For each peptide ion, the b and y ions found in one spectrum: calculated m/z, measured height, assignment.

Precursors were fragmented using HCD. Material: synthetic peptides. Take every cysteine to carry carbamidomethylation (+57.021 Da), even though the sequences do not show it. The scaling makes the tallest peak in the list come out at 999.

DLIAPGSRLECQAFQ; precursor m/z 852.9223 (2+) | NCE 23
[147.076,470] [y1]  [229.118,440] [b2]  [294.145,739] [y2]  [342.202,949] [b3]  [365.182,120] [y3]  [413.239,539] [b4]
[493.241,40] [y4]  [510.292,20] [b5]  [646.806,999] [y11++]  [653.271,100] [y5]  [670.835,190] [b12++]  [682.325,559] [y12++]
[706.354,599] [b13++]  [738.867,140] [y13++]  [779.888,190] [b14++]  [810.447,50] [b8]  [923.531,70] [b9]  [1051.499,20] [y8]
[1052.573,210] [b10]  [1138.531,30] [y9]  [1195.552,40] [y10]  [1212.604,80] [b11]  [1292.605,889] [y11]  [1340.663,140] [b12]
[1363.642,230] [y12]  [1411.700,320] [b13]  [1558.768,90] [b14]

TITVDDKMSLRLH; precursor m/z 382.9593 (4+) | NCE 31
[156.077,849] [y1]  [215.139,200] [b2]  [269.161,110] [y2]  [269.677,20] [y4++]  [295.509,50] [y7+++]  [313.193,80] [y5++]
[316.187,20] [b3]  [333.852,160] [y8+++]  [372.194,40] [y9+++]  [378.713,170] [y6++]  [405.217,70] [y10+++]  [425.262,160] [y3]
[438.899,50] [y11+++]  [442.760,380] [y7++]  [458.587,20] [b12+++]  [500.274,330] [y8++]  [538.346,210] [y4]  [557.787,969] [y9++]
[607.322,310] [y10++]  [625.378,999] [y5]  [657.845,140] [y11++]  [756.419,809] [y6]  [884.513,70] [y7]  [999.540,30] [y8]
[1114.567,40] [y9]

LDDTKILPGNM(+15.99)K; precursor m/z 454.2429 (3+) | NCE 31
[147.113,40] [y1]  [229.118,130] [b2]  [281.636,290] [y5++]  [294.148,60] [y2]  [343.690,10] [b6++]  [344.145,40] [b3]
[408.191,50] [y3]  [445.193,110] [b4]  [458.768,40] [y8++]  [465.213,160] [y4]  [509.292,50] [y9++]  [562.265,999] [y5]
[566.805,30] [y10++]  [573.288,240] [b5]  [624.319,120] [y11++]  [675.349,200] [y6]  [686.372,340] [b6]  [788.433,110] [y7]
[799.456,30] [b7]  [916.528,10] [y8]

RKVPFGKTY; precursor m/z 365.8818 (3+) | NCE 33
[143.105,40] [b2++]  [182.081,360] [y1]  [192.640,240] [b3++]  [241.166,240] [b4++]  [283.129,300] [y2]  [285.203,999] [b2]
[314.700,30] [b5++]  [343.211,10] [b6++]  [356.687,280] [y6++]  [384.272,719] [b3]  [407.258,160] [b7++]  [411.224,130] [y3]
[457.782,60] [b8++]  [468.245,270] [y4]  [481.325,20] [b4]  [615.314,170] [y5]  [628.393,80] [b5]  [685.414,120] [b6]
[712.366,60] [y6]

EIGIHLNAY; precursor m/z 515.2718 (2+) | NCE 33
[182.081,999] [y1]  [243.134,70] [b2]  [253.118,180] [y2]  [300.155,40] [b3]  [480.245,30] [y4]  [550.298,60] [b5]
[617.304,70] [y5]  [663.382,30] [b6]  [777.425,90] [b7]  [787.410,300] [y7]  [848.462,170] [b8]

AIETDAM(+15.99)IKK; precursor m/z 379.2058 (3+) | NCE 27
[147.113,758] [y1]  [185.128,758] [b2]  [268.167,69] [y4++]  [275.208,482] [y2]  [303.686,482] [y5++]  [314.171,34] [b3]
[361.199,310] [y6++]  [388.292,310] [y3]  [411.723,999] [y7++]  [476.244,896] [y8++]  [532.786,172] [y9++]  [535.327,379] [y4]
[606.364,620] [y5]  [721.391,999] [y6]  [822.439,482] [y7]  [951.482,138] [y8]

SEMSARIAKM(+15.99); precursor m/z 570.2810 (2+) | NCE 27
[166.053,999] [y1]  [217.082,979] [b2]  [294.148,290] [y2]  [348.122,70] [b3]  [365.185,90] [y3]  [396.723,80] [y7++]
[435.154,70] [b4]  [462.244,929] [y8++]  [478.269,70] [y4]  [526.765,200] [y9++]  [634.370,130] [y5]  [662.293,140] [b6]
[705.408,200] [y6]  [775.377,220] [b7]  [792.440,689] [y7]  [846.414,679] [b8]  [923.480,709] [y8]  [974.509,789] [b9]

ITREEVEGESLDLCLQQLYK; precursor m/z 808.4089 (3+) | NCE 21
[147.113,709] [y1]  [215.139,20] [b2]  [310.176,909] [y2]  [371.240,30] [b3]  [396.734,30] [y6++]  [423.260,390] [y3]
[429.222,40] [b7++]  [457.733,40] [b8++]  [476.750,240] [y7++]  [500.283,10] [b4]  [522.254,200] [b9++]  [533.292,250] [y8++]
[551.319,529] [y4]  [565.770,340] [b10++]  [590.805,110] [y9++]  [622.312,110] [b11++]  [629.325,80] [b5]  [647.347,100] [y10++]
[679.377,559] [y5]  [679.825,999] [b12++]  [690.863,70] [y11++]  [728.394,210] [b6]  [736.367,270] [b13++]  [755.385,20] [y12++]
[783.895,20] [y13++]  [792.461,490] [y6]  [816.383,150] [b14++]  [848.417,20] [y14++]  [857.436,220] [b7]  [872.925,100] [b15++]
[914.458,70] [b8]  [936.954,150] [b16++]  [952.492,749] [y7]  [1000.983,150] [b17++]  [1043.500,250] [b9]  [1057.525,170] [b18++]
[1065.576,260] [y8]  [1130.532,260] [b10]  [1139.057,100] [b19++]  [1180.603,440] [y9]  [1243.616,110] [b11]  [1293.687,60] [y10]
[1358.643,170] [b12]  [1380.719,50] [y11]  [1471.728,80] [b13]  [1631.758,10] [b14]

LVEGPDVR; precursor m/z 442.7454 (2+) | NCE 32
[175.119,110] [y1]  [213.160,240] [b2]  [243.637,50] [y4++]  [274.187,849] [y2]  [342.202,10] [b3]  [389.214,30] [y3]
[486.267,60] [y4]  [543.289,460] [y5]  [672.331,999] [y6]  [771.400,160] [y7]

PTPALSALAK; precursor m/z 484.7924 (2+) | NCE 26
[147.113,20] [y1]  [199.108,380] [b2]  [218.150,10] [y2]  [331.234,10] [y3]  [385.742,919] [y8++]  [402.271,10] [y4]
[436.266,80] [y9++]  [489.303,40] [y5]  [602.387,80] [y6]  [673.424,80] [y7]  [770.477,999] [y8]  [871.525,60] [y9]

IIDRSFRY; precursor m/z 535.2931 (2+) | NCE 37
[182.081,999] [y1]  [227.175,111] [b2]  [338.182,55] [y2]  [364.696,583] [y5++]  [422.209,83] [y6++]  [444.756,166] [b7++]
[478.751,55] [y7++]  [485.251,55] [y3]  [498.303,83] [b4]  [572.283,166] [y4]  [585.336,55] [b5]  [732.404,111] [b6]
[843.411,55] [y6]